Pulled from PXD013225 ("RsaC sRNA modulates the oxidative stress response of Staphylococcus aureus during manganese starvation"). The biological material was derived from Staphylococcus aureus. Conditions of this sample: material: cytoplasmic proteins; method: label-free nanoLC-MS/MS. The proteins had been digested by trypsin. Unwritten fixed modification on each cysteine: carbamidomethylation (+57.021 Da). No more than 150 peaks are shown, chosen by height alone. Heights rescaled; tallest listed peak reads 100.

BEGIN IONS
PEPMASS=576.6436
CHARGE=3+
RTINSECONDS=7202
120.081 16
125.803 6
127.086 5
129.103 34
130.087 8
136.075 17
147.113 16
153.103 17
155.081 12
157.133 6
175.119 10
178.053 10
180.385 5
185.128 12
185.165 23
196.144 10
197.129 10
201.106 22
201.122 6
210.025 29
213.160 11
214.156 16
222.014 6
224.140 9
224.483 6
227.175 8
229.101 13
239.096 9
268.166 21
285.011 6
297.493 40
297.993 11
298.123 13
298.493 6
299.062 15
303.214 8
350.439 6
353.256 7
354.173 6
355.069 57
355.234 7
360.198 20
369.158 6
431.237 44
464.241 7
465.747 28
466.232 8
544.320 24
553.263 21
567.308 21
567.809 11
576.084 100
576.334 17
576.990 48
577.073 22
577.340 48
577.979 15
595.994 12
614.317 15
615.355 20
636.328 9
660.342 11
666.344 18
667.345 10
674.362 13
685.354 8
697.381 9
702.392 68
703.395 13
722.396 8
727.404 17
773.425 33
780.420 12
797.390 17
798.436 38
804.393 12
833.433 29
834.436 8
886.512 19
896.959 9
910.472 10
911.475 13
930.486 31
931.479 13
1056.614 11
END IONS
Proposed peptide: N(+0.98)GKAELLAPMSAIAGQR 0.95
Modified residues: deamidation on N1; Elemental formula: C73H126N22O24S; Share of listed intensity explained: 26%; Bonds covered: 10 of 16; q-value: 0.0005; Organism: Staphylococcus aureus; Observed mass: 1726.909 Da; Stretches of unproven order: N1-L6, G15-Q16
Fragment assignments: 175.12 y1+; 360.20 y3+; 431.24 y4+; 544.32 y5+; 615.36 y6+; 702.39 y7+; 833.43 y8+; 930.49 y9+; 465.75 y9++; 614.32 b6+; 727.40 b7+; 798.44 b8+; 685.35 y7-NH3+; 354.17 b4-H2O+; 780.42 b8-H2O+; 703.40 y7+ isotope; 834.44 y8+ isotope